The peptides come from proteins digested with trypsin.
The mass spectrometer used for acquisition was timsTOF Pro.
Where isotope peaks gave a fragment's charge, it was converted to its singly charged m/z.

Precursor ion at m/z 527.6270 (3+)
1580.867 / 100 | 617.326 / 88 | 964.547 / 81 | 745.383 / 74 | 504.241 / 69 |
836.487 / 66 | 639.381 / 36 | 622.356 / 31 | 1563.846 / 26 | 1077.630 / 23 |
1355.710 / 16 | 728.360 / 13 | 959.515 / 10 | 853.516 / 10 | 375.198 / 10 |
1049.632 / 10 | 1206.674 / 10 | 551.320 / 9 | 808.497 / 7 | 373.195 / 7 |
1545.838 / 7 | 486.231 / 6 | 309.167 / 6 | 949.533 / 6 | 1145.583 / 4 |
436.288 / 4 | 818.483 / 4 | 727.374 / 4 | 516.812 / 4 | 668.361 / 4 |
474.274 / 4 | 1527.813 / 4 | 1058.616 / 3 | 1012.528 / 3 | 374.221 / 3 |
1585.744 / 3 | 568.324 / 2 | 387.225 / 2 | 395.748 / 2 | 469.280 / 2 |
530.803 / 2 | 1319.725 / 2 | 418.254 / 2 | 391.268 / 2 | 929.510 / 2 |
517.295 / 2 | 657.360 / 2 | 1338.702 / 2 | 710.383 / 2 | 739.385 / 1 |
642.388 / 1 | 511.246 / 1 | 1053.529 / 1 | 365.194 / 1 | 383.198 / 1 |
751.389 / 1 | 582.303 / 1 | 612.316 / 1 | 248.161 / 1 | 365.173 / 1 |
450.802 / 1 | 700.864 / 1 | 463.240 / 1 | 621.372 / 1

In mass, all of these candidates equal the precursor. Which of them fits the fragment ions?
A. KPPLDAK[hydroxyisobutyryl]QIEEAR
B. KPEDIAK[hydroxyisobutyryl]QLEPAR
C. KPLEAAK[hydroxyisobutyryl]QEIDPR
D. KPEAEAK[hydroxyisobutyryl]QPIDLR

Answer: A, KPPLDAK[hydroxyisobutyryl]QIEEAR. Count of matched b and y ions: 17 for A, 2 for B, 1 for C and 1 for D.

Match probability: 90%
Labelled peaks: 309.167 (y5++), 373.195 (y6++), 375.198 (y3), 436.288 (b4), 486.231 (y4-H2O), 504.241 (y4), 530.803 (b9-NH3++), 551.320 (b5), 617.326 (y5), 622.356 (b6), 668.361 (b11++), 727.374 (y6-H2O), 728.360 (y6-NH3), 745.383 (y6), 808.497 (a7), 818.483 (b7-H2O), 836.487 (b7), 959.515 (y7), 964.547 (b8), 1049.632 (a9), 1077.630 (b9), 1145.583 (y9), 1206.674 (b10), 1355.710 (y11), 1580.867 (precursor)